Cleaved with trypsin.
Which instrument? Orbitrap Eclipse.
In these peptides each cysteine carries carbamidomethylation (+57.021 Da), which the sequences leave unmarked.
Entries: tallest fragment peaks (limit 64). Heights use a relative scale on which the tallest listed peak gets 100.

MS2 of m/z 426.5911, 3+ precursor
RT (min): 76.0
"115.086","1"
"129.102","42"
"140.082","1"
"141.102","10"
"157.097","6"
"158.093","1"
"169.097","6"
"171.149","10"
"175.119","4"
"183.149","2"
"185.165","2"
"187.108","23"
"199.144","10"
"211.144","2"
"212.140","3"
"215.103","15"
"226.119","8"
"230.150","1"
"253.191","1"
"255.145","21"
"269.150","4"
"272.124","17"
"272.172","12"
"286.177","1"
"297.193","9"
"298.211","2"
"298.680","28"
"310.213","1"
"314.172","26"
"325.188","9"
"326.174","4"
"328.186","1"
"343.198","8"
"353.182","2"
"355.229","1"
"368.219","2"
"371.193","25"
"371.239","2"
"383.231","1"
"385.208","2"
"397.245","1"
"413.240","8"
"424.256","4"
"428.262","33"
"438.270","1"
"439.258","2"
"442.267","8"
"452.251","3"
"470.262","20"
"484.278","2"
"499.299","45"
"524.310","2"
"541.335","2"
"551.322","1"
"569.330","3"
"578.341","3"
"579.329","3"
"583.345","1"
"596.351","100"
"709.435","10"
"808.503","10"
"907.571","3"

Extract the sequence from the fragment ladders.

Given a precursor m/z of 426.5911 and a charge of 3+, the neutral mass equals 1276.751 Da.

y series, C-terminal end first, starting from the mass of water plus a proton (19.018):
y1 175.119: +156.101 = R
y2 272.172: +97.053 = P
y3 371.239: +99.067 = V
y4 428.262: +57.023 = G
y5 499.299: +71.037 = A
y6 596.351: +97.052 = P
y7 709.435: +113.084 = L/I
y8 808.503: +99.068 = V
y9 907.571: +99.068 = V
From the final y ion to the whole peptide (MH+): 370.19 = an unresolved gap

b-ion ladder, read starting at the N-terminus, from a single proton (1.007):
b(n) 157.097: +156.090 = a gap (could be R, or G + V, in either order)
b(n) 272.124: +115.027 = D
b(n) 371.193: +99.069 = V
b(n) 470.262: +99.069 = V
b(n) 569.330: +99.068 = V

These steps get as far as (156.090 Da)DVVVLPAGVPR, leaving the gaps open. L = Leu or Ile.

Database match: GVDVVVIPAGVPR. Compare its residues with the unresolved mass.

GV weighs 156.090, for the gap of 156.090.
Total: 1276.750 Da calculated, 1276.751 Da from the precursor.

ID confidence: 99%
Annotated peaks: 129.102 a(2), 141.102 internal PA-CO, 157.097 b(2), 158.093 y(1)-NH3, 169.097 internal PA, 171.149 internal VV-CO, 175.119 y(1), 183.149 internal IP-CO, 187.108 internal VD-CO, 199.144 internal VV, 211.144 internal IP, 215.103 internal VD, 226.119 internal PAG, 255.145 y(2)-NH3, 272.124 b(3), 272.172 y(2), 298.211 internal VVV, 298.680 y(6)++, 310.213 internal VIP, 314.172 internal VDV, 325.188 internal PAGV, 343.198 a(4), 353.182 b(4)-H2O, 371.193 b(4), 371.239 y(3), 413.240 internal VDVV, 428.262 y(4), 442.267 a(5), 452.251 b(5)-H2O, 470.262 b(5), 499.299 y(5), 541.335 a(6), 551.322 b(6)-H2O, 569.330 b(6), 579.329 y(6)-NH3, 596.351 y(6), 709.435 y(7), 808.503 y(8), 907.571 y(9)